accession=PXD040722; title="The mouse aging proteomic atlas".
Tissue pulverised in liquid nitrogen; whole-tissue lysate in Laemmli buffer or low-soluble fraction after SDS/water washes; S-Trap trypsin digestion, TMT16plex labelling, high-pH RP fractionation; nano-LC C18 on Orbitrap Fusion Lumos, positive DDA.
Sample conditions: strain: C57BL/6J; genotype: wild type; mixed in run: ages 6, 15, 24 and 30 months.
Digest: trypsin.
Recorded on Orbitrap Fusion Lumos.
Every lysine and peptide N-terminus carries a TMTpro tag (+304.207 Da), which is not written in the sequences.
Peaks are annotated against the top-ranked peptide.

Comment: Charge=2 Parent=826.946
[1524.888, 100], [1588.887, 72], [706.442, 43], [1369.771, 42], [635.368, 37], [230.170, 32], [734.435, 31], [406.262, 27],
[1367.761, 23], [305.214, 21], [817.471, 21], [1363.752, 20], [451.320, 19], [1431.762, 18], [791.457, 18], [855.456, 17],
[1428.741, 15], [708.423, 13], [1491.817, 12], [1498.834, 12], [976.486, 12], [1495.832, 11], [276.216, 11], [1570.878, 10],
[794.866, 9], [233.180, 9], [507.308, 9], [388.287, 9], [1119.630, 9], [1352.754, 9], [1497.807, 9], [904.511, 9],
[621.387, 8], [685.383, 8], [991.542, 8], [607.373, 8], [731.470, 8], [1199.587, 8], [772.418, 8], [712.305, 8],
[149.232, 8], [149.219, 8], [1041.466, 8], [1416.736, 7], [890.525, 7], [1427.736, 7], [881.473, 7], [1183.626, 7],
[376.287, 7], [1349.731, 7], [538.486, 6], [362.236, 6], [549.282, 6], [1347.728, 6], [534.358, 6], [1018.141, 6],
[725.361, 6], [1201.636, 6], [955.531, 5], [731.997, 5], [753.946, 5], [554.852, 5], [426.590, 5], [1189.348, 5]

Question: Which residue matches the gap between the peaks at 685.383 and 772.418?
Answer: Taking the difference yields 87.035, in agreement with serine (S), residue mass 87.032.

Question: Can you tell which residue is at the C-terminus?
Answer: Lysine (K)

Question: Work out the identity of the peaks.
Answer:
451.320: y1 +K
685.383: y3 +SM[Oxidation]
772.418: y4 +S
406.262: b1 +T
507.308: b2 +T
635.368: b3 +Q
734.435: b4 +V
881.473: b5 +M[Oxidation]
534.358: y2-CH4SO
621.387: y3-CH4SO
708.423: y4-CH4SO
855.456: y5-CH4SO
1183.626: y8-CH4SO
817.471: b5-CH4SO
904.511: b6-CH4SO
991.542: b7-CH4SO
607.373: a3
706.442: a4
305.214: intact tag

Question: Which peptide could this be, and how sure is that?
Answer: TTQVM[Oxidation]SSM[Oxidation]K
Posterior probability: 99%